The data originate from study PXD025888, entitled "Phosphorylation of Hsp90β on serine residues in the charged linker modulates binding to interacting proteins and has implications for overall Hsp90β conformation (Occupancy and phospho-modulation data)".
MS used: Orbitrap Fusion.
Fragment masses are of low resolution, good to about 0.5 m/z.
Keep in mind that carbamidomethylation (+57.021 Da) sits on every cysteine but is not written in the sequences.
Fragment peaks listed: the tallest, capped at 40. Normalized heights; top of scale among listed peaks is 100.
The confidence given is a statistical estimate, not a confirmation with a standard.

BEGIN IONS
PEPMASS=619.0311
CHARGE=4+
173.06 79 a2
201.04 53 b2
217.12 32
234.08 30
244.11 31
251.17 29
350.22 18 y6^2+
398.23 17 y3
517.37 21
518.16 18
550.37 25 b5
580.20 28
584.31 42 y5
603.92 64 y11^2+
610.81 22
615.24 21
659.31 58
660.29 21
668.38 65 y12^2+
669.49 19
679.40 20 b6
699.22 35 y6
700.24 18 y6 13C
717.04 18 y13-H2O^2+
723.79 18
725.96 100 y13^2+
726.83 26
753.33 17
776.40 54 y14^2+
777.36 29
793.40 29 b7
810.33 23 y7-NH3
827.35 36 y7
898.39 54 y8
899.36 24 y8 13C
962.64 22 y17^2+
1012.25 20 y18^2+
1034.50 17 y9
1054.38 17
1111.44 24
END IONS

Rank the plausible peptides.
AENK[Label:13C(6)15N(2)]VENETDEGDK[Label:13C(6)15N(2)]AQDGENEK[Label:13C(6)15N(2)] [firm]